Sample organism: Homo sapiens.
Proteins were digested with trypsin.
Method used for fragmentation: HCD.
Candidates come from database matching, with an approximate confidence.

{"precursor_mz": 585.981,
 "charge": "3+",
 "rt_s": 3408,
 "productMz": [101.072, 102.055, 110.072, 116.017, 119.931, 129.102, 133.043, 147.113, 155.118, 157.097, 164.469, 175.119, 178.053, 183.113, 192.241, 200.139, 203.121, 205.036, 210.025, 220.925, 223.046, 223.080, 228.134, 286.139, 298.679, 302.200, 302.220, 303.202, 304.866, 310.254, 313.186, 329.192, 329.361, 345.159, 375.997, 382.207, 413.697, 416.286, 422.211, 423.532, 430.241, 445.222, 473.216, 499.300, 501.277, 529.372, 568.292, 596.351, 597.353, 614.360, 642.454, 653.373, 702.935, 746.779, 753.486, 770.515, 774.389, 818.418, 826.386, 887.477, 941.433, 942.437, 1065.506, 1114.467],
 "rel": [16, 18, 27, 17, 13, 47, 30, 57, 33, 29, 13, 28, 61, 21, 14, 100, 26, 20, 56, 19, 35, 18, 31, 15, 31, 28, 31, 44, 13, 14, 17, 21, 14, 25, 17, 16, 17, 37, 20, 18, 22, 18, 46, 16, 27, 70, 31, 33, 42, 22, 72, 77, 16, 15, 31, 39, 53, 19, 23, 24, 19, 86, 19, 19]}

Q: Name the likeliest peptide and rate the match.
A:
- VMTHVSNGC[+57.0215]QLLLGVK	near certain

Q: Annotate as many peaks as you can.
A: imm Q at 101.072 | imm H at 110.072 | y1-H2O at 129.102 | imm C(cam) at 133.043 | y1 at 147.113 | a2 at 203.121 | y3 at 303.202 | b8 2+ at 413.697 | y4 at 416.286 | y5 at 529.372 | b5 at 568.292 | y6 at 642.454 | y7-NH3 at 753.486 | y7 at 770.515 | b8 at 826.386 | b10 at 1114.467
Probable second peptide in the scan: GVEIC[+57.0215]IATPGR/2 at m/z 586.81, with b2 at 157.097 | y1 at 175.119 | b3 at 286.139 | y3 at 329.192 | y4 at 430.241 | y5 at 501.277 | y6 at 614.360 | y7 at 774.389 | y8 at 887.477